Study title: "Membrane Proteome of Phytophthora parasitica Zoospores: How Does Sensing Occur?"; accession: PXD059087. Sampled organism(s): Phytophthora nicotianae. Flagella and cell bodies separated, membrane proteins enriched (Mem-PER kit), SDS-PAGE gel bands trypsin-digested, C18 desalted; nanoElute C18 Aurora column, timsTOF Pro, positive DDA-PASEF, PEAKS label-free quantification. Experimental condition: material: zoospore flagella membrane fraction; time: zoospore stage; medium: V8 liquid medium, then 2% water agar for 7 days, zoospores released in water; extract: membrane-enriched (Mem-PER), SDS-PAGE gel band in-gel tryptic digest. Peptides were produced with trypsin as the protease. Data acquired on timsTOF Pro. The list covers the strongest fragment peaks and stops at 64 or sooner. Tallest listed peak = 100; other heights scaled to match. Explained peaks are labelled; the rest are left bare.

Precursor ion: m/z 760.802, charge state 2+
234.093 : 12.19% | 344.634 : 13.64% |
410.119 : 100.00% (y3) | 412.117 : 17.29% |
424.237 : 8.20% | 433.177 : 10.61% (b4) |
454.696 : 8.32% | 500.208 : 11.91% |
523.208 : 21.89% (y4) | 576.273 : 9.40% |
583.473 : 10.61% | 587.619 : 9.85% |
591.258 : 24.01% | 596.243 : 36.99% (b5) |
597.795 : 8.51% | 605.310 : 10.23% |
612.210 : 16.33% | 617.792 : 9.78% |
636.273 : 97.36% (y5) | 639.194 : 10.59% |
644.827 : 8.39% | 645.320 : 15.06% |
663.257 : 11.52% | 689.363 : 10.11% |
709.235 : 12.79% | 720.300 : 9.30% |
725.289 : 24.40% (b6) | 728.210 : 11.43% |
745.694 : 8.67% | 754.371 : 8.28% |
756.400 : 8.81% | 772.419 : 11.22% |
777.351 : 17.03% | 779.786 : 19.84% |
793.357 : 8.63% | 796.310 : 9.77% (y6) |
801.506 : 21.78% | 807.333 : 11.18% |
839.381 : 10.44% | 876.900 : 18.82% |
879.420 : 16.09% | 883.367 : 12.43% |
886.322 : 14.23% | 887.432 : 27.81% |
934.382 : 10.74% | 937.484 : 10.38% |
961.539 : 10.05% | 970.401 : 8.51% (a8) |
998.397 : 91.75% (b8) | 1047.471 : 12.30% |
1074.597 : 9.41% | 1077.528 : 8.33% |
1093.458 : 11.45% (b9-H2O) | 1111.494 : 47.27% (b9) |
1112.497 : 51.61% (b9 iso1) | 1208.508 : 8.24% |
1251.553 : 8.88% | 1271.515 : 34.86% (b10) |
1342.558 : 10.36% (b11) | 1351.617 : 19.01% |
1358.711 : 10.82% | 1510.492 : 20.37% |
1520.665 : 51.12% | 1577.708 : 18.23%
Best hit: LDGM[Oxidation]YEC[Carbamidomethyl]ILC[Carbamidomethyl]AC[Carbamidomethyl]
Confidence: almost certain
Also possible: none in contention
Molecular formula: C61H97N15O22S4; Monoisotopic mass: 1519.5815 Da; Residues the ladder does not order: L1-M4